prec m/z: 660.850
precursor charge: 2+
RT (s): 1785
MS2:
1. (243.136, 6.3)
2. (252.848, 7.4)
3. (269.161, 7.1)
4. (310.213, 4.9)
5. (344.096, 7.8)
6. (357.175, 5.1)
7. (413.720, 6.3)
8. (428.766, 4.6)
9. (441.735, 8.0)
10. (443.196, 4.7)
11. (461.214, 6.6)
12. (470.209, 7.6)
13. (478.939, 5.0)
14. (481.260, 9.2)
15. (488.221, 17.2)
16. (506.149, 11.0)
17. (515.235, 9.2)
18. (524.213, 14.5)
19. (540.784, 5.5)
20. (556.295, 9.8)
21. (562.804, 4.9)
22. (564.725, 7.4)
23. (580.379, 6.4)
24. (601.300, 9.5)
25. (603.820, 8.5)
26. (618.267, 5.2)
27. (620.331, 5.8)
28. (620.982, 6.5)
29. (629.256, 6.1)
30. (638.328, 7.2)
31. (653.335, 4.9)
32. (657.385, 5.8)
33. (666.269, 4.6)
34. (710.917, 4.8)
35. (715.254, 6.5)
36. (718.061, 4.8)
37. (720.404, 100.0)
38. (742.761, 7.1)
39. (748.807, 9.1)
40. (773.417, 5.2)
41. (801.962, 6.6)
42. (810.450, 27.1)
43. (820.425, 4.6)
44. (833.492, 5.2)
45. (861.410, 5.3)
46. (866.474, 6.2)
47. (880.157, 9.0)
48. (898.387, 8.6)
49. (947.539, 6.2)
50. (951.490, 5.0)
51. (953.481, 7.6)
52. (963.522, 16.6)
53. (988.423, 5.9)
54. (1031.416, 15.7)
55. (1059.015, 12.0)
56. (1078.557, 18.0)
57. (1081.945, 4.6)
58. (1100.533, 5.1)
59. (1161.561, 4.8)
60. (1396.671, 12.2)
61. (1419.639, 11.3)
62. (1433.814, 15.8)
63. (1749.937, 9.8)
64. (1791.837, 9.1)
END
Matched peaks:
720.404	y6
833.492	y7 +I
947.539	y8 +N
1078.557	y9 +M
243.136	b2 +LE
488.221	b4 +MN
601.300	b5 +I
861.410	b7 +PY
470.209	b4-H2O
What it could be:
- LEMNIPYSVVR (prob. 0.98)
Modifications: none
Chemical formula: C59H97N15O17S
Intensity explained: 29%
Bond coverage: 5 of 10
Precursor neutral mass: 1319.685 Da
Order not fixed by the main ion series: L1-E2, P6-Y7, S8-R11

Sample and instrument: Species sampled: Homo sapiens. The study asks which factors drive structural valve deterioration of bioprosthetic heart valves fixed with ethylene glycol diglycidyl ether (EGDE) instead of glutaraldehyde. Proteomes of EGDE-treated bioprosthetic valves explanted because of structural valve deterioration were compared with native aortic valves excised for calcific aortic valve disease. Enzyme: trypsin. The mass spectrometer was maXis.